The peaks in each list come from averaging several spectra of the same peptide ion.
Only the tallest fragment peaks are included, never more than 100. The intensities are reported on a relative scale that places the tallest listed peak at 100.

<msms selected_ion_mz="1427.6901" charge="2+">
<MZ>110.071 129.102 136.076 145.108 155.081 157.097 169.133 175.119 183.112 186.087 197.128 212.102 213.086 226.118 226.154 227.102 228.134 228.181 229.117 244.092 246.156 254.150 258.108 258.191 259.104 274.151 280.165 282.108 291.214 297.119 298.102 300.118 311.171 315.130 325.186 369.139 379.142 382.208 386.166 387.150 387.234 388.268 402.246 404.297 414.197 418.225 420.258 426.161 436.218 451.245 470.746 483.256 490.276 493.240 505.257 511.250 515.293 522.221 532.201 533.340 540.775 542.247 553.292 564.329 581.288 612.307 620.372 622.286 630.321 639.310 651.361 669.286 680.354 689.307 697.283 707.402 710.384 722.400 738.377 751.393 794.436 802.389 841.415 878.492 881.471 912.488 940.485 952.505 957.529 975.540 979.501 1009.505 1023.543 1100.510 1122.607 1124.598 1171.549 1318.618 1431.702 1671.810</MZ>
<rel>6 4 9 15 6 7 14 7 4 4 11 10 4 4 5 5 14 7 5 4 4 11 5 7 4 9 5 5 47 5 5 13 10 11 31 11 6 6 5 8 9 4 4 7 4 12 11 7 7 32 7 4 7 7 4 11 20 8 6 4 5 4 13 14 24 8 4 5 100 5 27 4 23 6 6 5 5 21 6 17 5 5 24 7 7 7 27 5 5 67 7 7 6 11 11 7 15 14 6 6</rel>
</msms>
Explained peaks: [(136.076, "imm. Y"), (145.108, "tag ion"), (258.191, "b_1"), (291.214, "y_1"), (369.139, "internal-EQE-H2O"), (387.150, "internal-EQE"), (402.246, "y_2-H2O"), (418.225, "b_2"), (420.258, "y_2"), (533.340, "y_3"), (553.292, "a_3"), (581.288, "b_3"), (620.372, "y_4"), (680.354, "b_4"), (707.402, "y_5"), (751.393, "b_5"), (794.436, "y_6"), (881.471, "y_7"), (952.505, "y_8"), (979.501, "b_7"), (1023.543, "y_9"), (1124.598, "y_10")]
Possible sequences: {"(itraq4)-LC(cam)YVALDFEQEM(ox)ATAASSSSLEK(itraq4)": "firm"}
PTMs: an iTRAQ 4-plex tag on the N-terminus, carbamidomethylation on C2, oxidation on M12 and an iTRAQ 4-plex tag on K23; Intensity explained: 23%; Cleavages seen: 16 of 22

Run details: The sample derives from Plasmodium falciparum. Dissociation method: HCD.